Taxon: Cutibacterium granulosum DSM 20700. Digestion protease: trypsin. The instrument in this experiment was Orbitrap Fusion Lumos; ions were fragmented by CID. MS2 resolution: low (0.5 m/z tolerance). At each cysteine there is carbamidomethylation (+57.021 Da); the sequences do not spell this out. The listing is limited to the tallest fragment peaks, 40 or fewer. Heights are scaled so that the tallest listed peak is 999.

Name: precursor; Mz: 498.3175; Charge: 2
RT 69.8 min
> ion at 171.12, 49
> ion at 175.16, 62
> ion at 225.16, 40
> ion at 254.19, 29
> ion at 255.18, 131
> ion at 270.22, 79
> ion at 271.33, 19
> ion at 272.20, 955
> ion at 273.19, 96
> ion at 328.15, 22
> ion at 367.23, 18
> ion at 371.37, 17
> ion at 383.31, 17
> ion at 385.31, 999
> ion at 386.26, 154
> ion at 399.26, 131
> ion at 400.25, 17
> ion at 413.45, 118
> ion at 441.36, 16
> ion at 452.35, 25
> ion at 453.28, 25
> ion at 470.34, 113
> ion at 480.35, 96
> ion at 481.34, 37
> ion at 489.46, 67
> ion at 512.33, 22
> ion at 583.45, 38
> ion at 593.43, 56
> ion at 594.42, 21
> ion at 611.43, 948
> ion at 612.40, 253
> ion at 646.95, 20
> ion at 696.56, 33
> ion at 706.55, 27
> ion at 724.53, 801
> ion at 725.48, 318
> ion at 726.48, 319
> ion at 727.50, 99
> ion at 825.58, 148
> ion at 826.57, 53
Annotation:
| m/z | ion |
|---|---|
| 171.12 | b2 |
| 175.16 | y1 |
| 254.19 | y2-H2O |
| 255.18 | y2-NH3 |
| 270.22 | b3 |
| 272.20 | y2 |
| 385.31 | y3 |
| 386.26 | y3 iso1 |
| 413.45 | y7++ |
| 480.35 | b5-H2O |
| 489.46 | precursor-H2O++ |
| 583.45 | a6 |
| 611.43 | y5 |
| 612.40 | y5 iso1 |
| 696.56 | a7 |
| 706.55 | b7-H2O |
| 724.53 | b7 |
| 725.48 | b7 iso1 |
| 726.48 | y6 |
| 727.50 | y6 iso1 |
| 825.58 | y7 |
| 826.57 | y7 iso1 |
Candidate: GLVDLLIPR
Posterior probability: 99%
Modified residues: none
Precursor error: +2.9 ppm
Explained intensity: 89%
Backbone bonds with an ion: 6 of 8
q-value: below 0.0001
Source protein: Gamma-glutamyl phosphate reductase (proA, A0A9X5LU06)
Residues: 194-202
Taxon: Cutibacterium granulosum
Measured neutral mass: 994.620 Da